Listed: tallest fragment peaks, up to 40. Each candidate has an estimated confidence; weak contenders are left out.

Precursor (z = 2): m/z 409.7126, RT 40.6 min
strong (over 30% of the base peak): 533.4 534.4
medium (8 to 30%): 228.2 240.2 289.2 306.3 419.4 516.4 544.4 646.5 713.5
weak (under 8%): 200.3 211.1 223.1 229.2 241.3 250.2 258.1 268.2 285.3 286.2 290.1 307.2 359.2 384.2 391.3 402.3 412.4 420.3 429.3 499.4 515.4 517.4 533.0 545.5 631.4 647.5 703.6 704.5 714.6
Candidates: {"DGINLMR": 0.99}
Chemical formula: C33H59N11O11S
Calculated monoisotopic mass: 817.4116 Da
Share of listed intensity explained: 72%
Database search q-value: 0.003
Observed mass: 817.411 Da
Residues the ladder does not order: M6-R7
Ion assignments: 306.3 y2; 419.4 y3; 533.4 y4; 646.5 y5; 703.6 y6; 286.2 b3; 289.2 y2-NH3; 402.3 y3-NH3; 516.4 y4-NH3; 420.3 y3 M+1; 517.4 y4-NH3 M+1; 534.4 y4 M+1; 647.5 y5 M+1

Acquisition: Sample origin: Arabidopsis thaliana. Experimental condition: genotype: DCS4 overexpression (Flag tag); treatment: immunoprecipitation bait DCS4 (Flag tag). Cleavage enzyme: trypsin. Instrument = Orbitrap Fusion; fragmentation = HCD. The fragment scans are low resolution (about ±0.5 m/z).